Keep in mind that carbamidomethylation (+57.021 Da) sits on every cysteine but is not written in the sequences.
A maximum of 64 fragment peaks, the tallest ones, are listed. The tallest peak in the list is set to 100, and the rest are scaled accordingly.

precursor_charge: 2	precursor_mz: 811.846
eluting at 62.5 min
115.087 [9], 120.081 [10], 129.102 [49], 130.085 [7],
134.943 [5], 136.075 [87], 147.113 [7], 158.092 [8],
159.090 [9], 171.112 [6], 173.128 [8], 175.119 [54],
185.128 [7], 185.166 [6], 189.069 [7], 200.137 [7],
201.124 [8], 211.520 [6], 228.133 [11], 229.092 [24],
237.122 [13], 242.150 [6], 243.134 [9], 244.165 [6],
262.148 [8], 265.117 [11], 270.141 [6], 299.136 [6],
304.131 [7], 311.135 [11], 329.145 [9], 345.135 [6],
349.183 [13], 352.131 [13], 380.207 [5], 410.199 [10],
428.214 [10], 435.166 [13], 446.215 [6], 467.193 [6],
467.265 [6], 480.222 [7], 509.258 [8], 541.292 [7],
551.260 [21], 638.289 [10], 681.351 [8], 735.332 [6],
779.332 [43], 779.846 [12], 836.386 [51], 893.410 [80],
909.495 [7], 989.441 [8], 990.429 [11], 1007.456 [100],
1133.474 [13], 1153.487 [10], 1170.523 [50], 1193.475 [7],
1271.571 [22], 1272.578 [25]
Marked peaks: 175.119 is y1 +R | 262.148 is y2 +S | 349.183 is y3 +S | 480.222 is y4 +M | 551.260 is y5 +A | 638.289 is y6 +S | 836.386 is y8 +PT | 893.410 is y9 +G | 1007.456 is y10 +N | 1170.523 is y11 +Y | 1271.571 is y12 +T | 189.069 is b2 +MG | 352.131 is b3 +Y | 158.092 is y1-NH3 | 989.441 is y10-H2O | 990.429 is y10-NH3 | 1153.487 is y11-NH3 | 435.166 is b4-H2O | 237.122 is int(YT-CO) | 265.117 is int(YT) | 136.075 is Imm-Y | 1272.578 is y12 isotope
Likeliest peptide: MGYTYNGPTSAMSSR
Confidence: 0.90
PTMs: none
Molecular formula: C67H103N19O24S2
Backbone bonds with an ion: 12 of 14
Protein: Claudin-10 (Cldn10, Q9Z0S6)
Precursor neutral mass: 1621.677 Da
Order taken from the database: M1-G2, P8-T9

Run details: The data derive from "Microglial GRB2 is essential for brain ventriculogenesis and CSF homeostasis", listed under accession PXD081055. Organism: Mus musculus. Sample conditions: material: whole brain; genotype: microglia-specific Grb2 knockout (Cx3cr1-Cre Grb2 fl/fl); health: hydrocephalus. Protease for the digest: trypsin. Run on Q Exactive Plus, fragmented with HCD.